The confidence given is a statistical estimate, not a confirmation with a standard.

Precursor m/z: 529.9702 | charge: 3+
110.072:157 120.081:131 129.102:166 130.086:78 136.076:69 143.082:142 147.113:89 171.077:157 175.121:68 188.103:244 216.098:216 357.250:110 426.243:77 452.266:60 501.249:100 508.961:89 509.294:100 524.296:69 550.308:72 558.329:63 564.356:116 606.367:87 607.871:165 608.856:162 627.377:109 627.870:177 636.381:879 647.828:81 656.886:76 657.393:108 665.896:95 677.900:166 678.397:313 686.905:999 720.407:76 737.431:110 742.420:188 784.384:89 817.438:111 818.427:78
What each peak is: 175.121 is y1 +R; 357.250 is y5^2; 564.356 is y9^2; 607.871 is y10^2 +S; 636.381 is y11^2 +G; 686.905 is y12^2 +T; 737.431 is y13^2 +T; 216.098 is b2 +NT; 627.377 is y11-18^2; 627.870 is y11-17^2; 677.900 is y12-18^2; 678.397 is y12-17^2; 188.103 is a2; 524.296 is p-17^3
Rank 1: NTTGSTIAEIRRLR 99%
PTMs: none | Chemical formula: C65H118N24O22 | Error: +2.2 ppm | Backbone bonds with an ion: 7 of 13 | Source protein: MYND-type zinc finger-containing chromatin reader ZMYND8 (ZMYND8, Q9ULU4) | Location: 951-964 | Taxon: Homo sapiens | Residues whose order the peaks leave open: T6-E9, I10-L13

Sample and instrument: Sample species: Homo sapiens. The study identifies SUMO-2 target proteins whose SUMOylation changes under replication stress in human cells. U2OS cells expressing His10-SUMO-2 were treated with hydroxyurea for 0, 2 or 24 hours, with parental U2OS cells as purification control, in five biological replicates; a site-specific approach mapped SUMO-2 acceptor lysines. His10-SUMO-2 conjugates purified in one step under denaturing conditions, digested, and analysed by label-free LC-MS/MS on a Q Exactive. Recorded for this sample: strain: U2OS; treatment: hydroxyurea; time: 24 h; extract: His10-SUMO-2 conjugate purification (denaturing). Protein cleavage by trypsin. The experiment used HCD for fragmentation.